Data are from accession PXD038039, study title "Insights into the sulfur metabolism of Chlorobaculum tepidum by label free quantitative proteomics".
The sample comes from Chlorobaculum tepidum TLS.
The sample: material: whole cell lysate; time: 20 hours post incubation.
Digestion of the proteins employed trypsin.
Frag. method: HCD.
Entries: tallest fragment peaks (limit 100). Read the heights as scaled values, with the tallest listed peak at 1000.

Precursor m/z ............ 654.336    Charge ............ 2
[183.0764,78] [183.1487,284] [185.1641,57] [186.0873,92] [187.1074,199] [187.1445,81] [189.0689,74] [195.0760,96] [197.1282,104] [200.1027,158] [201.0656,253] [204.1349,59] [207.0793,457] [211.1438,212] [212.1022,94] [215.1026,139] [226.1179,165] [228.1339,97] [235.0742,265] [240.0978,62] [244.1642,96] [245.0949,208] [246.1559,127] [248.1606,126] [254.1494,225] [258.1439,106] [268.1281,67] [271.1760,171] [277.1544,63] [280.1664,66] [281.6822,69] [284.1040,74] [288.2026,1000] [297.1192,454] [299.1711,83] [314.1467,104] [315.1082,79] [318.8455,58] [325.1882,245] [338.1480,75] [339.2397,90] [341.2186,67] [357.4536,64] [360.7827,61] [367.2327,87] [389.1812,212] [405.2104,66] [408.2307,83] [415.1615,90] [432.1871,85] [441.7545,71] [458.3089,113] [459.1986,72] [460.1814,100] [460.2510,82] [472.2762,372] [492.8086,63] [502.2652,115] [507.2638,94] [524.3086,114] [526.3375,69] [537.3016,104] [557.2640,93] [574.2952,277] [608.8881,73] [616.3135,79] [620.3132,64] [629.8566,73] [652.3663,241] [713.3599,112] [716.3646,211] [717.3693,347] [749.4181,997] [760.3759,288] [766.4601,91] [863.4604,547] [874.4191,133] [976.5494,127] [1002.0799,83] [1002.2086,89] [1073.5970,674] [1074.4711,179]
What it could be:
  M(ox)SPLNPQYLTK	near certain, 99%
Modifications: oxidation on M1 | Monoisotopic mass: 1306.6591 Da | Bond coverage: 7 of 10 | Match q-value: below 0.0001 | Organism: Chlorobaculum tepidum | Precursor neutral mass: 1306.657 Da | Order not fixed by the main ion series: M1-S2, Y8-L9, T10-K11
Annotated peaks: 207.0793 [a2]; 235.0742 [b2]; 248.1606 [y2]; 268.1281 [b3-CH4SO]; 325.1882 [internal-PLN]; 389.1812 [internal-PQY]; 405.2104 [internal-QYL]; 502.2652 [internal-PQYL]; 524.3086 [y4]; 537.3016 [y9^2]; 652.3663 [y5]; 713.3599 [internal-PLNPQY]; 749.4181 [y6]; 863.4604 [y7]; 976.5494 [y8]; 1073.5970 [y9]